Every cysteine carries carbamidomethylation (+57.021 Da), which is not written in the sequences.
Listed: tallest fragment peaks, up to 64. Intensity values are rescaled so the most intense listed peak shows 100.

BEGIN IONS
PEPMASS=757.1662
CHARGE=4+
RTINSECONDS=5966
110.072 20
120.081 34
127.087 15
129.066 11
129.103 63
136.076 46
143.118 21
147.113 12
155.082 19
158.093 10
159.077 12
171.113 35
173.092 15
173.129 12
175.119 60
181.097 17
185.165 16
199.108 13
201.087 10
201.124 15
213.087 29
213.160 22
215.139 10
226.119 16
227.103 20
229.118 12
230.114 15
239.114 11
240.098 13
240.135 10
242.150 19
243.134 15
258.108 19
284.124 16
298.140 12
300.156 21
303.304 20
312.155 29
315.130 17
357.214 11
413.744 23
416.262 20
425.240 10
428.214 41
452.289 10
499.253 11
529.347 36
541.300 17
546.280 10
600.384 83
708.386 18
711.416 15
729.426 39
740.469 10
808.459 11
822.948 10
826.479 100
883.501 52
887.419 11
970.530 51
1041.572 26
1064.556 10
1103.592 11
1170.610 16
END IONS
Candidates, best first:
  LGEQIAVVHEKQPDVIVEASGPEAIQIR: 99%
Theoretical neutral mass: 3024.6244 Da
Matched intensity: 72%
Bond coverage: 14 of 27
Protein: Utrophin (Utrn, E9Q6R7)
Position in protein: 1920-1947
Species: Mus musculus
Order not fixed by the main ion series: L1-G2, A6-V17, Q26-I27
Assigned peaks: [(826.479, "y7"), (600.384, "y5"), (175.119, "y1"), (883.501, "y8"), (970.530, "y9"), (428.214, "b4"), (729.426, "y6"), (529.347, "y4"), (171.113, "b2"), (312.155, "PDV internal"), (213.087, "PD internal"), (1041.572, "y10"), (413.744, "y7++"), (213.160, "VI internal"), (143.118, "a2"), (300.156, "b3"), (227.103, "PE internal"), (416.262, "y3"), (110.072, "immonium H"), (155.082, "GP internal"), (242.150, "QI internal"), (258.108, "EQ internal"), (315.130, "GEQ internal"), (541.300, "b5"), (226.119, "QP internal"), (284.124, "GPE internal"), (1170.610, "y11"), (185.165, "VI-CO internal"), (201.124, "VE-CO internal"), (230.114, "EQ-CO internal"), (173.092, "EA-CO internal"), (127.087, "GP-CO internal"), (240.098, "EQ-H2O internal"), (199.108, "PE-CO internal"), (159.077, "AS internal"), (229.118, "VE internal"), (298.140, "PEA internal"), (201.087, "EA internal"), (158.093, "y1-NH3"), (425.240, "PDVI internal")]

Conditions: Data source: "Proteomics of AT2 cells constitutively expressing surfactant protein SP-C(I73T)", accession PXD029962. The analysed material came from Mus musculus. The sample: strain: C57BL/6J; material: isolated lung alveolar type 2 cells; genotype: Sftpc I73T knock-in (I73T/CreERT). Proteolytic enzyme: trypsin. The measurements used Q Exactive HF as the mass spectrometer and HCD for fragmentation.